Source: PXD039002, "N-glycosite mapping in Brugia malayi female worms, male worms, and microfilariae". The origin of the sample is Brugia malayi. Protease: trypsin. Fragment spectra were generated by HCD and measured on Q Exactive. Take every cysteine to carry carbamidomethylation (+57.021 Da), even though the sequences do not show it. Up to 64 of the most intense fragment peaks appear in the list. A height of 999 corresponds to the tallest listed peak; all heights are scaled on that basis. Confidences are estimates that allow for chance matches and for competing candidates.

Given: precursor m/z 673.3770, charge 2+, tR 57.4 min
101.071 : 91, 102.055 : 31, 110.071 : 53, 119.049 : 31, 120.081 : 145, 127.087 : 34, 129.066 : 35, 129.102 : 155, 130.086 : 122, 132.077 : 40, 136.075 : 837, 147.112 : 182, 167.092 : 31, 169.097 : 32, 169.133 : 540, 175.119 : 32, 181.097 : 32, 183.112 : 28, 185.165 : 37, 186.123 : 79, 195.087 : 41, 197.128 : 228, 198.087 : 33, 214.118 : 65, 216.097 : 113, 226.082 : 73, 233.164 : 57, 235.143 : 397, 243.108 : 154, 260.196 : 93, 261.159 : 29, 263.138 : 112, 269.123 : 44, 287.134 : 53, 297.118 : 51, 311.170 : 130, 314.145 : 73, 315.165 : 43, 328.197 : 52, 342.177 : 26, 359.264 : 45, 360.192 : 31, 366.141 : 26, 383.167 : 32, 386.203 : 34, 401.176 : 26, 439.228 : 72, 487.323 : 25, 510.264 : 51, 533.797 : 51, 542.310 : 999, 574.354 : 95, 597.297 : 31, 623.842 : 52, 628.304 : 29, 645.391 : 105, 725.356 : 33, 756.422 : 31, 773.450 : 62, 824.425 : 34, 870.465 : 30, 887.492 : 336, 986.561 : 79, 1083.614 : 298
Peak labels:
  147.112 y1+
  260.196 y2+
  359.264 y3+
  487.323 y4+
  574.354 y5+
  645.391 y6+
  773.450 y7+
  887.492 y8+
  986.561 y9+
  1083.614 y10+
  542.310 y10++
  623.842 y11++
  263.138 b2+
  360.192 b3+
  129.102 y1-H2O+
  130.086 y1-NH3+
  756.422 y7-NH3+
  870.465 y8-NH3+
  533.797 y10-NH3++
  342.177 b3-H2O+
  235.143 a2+
  169.133 internal PV-CO
  186.123 internal VN-CO
  197.128 internal PV
  198.087 internal SQ-H2O
  214.118 internal VN
  216.097 internal SQ
  243.108 internal NQ
  269.123 internal QAS-H2O
  287.134 internal QAS
  311.170 internal PVN
  314.145 internal NQA
  315.165 internal SQV
  386.203 internal ASQV
  401.176 internal NQAS
  439.228 internal PVNQ
  510.264 internal PVNQA
  597.297 internal PVNQAS
  101.071 immonium Q
  136.075 immonium Y
Likeliest peptide: VYPVNQASQVLK (confident, 99%)
Formula: C61H100N16O18 | Calculated monoisotopic mass: 1344.7402 Da | Error: -0.5 ppm | Cleavages seen: 11 of 11 | Source protein: Bm7560 (Bm7560, A0A0K0JSW5) | Species: Brugia malayi | Measured neutral mass: 1344.739 Da | Order taken from the database: none